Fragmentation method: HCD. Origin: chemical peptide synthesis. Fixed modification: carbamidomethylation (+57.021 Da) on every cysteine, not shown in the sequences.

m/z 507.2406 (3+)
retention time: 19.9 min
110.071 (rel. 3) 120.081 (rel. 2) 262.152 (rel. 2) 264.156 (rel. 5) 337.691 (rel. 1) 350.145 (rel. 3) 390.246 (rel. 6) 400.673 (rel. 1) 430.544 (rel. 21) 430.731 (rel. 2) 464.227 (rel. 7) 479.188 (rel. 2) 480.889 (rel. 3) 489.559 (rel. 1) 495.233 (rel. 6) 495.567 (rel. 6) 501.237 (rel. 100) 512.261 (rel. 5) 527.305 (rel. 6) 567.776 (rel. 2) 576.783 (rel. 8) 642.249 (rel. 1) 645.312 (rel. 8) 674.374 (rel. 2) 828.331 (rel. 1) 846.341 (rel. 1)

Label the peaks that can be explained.
262.152 [y(2) +SR], 390.246 [y(3) +K], 527.305 [y(4) +H], 264.156 [y(4)(2+)], 674.374 [y(5) +F], 337.691 [y(5)(2+)], 430.731 [y(6)(2+) +W], 512.261 [y(7)(2+) +Y], 576.783 [y(8)(2+) +E], 645.312 [y(9)(2+) +H], 430.544 [y(9)(3+)], 464.227 [y(10)(3+) +T], 846.341 [b(6)], 567.776 [y(8)-H2O(2+)], 350.145 [b(3)-H2O], 479.188 [b(4)-H2O], 642.249 [b(5)-H2O], 828.331 [b(6)-H2O], 501.237 [precursor-H2O(3+)], 110.071 [Imm-H], 120.081 [Imm-F]

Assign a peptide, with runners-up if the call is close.
ETHEYWFHKSR
ID confidence: very high, 99%